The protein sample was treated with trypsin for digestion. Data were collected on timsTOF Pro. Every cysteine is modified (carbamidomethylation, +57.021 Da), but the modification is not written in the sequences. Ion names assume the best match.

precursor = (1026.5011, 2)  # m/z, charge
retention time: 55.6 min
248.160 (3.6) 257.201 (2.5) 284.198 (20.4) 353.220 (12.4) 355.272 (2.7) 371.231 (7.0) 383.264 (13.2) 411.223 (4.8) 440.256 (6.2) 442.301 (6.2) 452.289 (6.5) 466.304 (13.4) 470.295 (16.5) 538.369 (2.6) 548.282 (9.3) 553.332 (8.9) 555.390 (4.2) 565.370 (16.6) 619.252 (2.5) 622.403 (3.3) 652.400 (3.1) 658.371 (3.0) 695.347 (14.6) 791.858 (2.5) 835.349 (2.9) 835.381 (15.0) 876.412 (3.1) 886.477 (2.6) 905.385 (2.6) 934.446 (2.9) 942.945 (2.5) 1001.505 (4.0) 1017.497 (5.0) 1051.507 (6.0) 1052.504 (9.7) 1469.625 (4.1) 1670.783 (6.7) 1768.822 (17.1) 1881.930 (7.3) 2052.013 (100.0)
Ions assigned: 248.160 -> y2 +TK | 411.223 -> y3 +Y | 548.282 -> y4 +H | 695.347 -> y5 +F | 1051.507 -> y8 +PMQ | 1469.625 -> y12 | 791.858 -> y13 2+ +L | 835.381 -> y14 2+ +S | 1768.822 -> y15 +V | 1881.930 -> y16 +I | 284.198 -> b3 +GLI | 383.264 -> b4 +V | 470.295 -> b5 +S | 886.477 -> b9 | 1001.505 -> b10 +D | 876.412 -> y15-NH3 2+ | 452.289 -> b5-H2O | 565.370 -> b6-H2O | 652.400 -> b7-H2O | 355.272 -> a4 | 442.301 -> a5 | 1017.497 -> p-H2O 2+ | 2052.013 -> p
Assignment: GLIVSLSTDDPMQFHYTK, probability 99%
Mods: none | Molecular formula: C92H142N22O29S | Precursor error: -7.7 ppm | Explained intensity: 75% | Bonds covered: 11 of 17